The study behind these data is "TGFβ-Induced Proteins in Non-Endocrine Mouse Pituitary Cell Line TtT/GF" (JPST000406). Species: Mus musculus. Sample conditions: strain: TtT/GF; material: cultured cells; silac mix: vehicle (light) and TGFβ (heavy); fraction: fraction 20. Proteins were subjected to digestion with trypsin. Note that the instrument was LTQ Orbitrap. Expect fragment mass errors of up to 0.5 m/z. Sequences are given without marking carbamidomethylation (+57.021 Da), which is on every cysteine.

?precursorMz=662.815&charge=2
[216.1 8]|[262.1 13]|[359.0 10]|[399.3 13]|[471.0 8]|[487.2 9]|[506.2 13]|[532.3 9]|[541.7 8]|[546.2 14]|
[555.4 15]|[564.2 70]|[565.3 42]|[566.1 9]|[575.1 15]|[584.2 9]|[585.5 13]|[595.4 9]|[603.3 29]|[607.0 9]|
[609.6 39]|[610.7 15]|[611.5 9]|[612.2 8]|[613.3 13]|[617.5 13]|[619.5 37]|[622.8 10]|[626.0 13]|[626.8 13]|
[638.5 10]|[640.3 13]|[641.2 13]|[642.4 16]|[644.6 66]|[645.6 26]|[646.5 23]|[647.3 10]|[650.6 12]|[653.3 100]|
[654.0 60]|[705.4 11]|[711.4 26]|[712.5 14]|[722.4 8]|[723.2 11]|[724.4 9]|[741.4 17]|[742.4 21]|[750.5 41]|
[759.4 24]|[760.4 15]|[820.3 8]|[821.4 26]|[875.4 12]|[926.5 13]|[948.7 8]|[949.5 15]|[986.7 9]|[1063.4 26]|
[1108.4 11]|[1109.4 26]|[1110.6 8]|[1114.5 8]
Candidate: NFNQAFGFMSR[Label:13C(6)]
ID confidence: confident
PTMs: a heavy SILAC label on R11
Matched intensity: 20%
Bonds covered: 7 of 10
Protein match: Pterin-4-alpha-carbinolamine dehydratase 2 (Pcbd2, Q9CZL5)
Order taken from the database: N1-F2, M9-R11
Fragment ions:
[216.1 8] ?|[262.1 13] b2|[359.0 10] b3-NH3|[399.3 13] y3|[471.0 8] ?|[487.2 9] b4-NH3|[506.2 13] ?|[532.3 9] y9²⁺|[541.7 8] ?|[546.2 14] y4|
[555.4 15] ?|[564.2 70] ?|[565.3 42] ?|[566.1 9] ?|[575.1 15] b5|[584.2 9] ?|[585.5 13] ?|[595.4 9] ?|[603.3 29] y5|[607.0 9] ?|
[609.6 39] ?|[610.7 15] ?|[611.5 9] ?|[612.2 8] ?|[613.3 13] ?|[617.5 13] ?|[619.5 37] ?|[622.8 10] ?|[626.0 13] ?|[626.8 13] ?|
[638.5 10] ?|[640.3 13] ?|[641.2 13] ?|[642.4 16] ?|[644.6 66] ?|[645.6 26] ?|[646.5 23] ?|[647.3 10] ?|[650.6 12] ?|[653.3 100] ?|
[654.0 60] ?|[705.4 11] ?|[711.4 26] ?|[712.5 14] ?|[722.4 8] b6|[723.2 11] ?|[724.4 9] ?|[741.4 17] ?|[742.4 21] ?|[750.5 41] y6|
[759.4 24] ?|[760.4 15] ?|[820.3 8] ?|[821.4 26] y7|[875.4 12] ?|[926.5 13] b8|[948.7 8] ?|[949.5 15] y8|[986.7 9] ?|[1063.4 26] y9|
[1108.4 11] ?|[1109.4 26] ?|[1110.6 8] ?|[1114.5 8] ?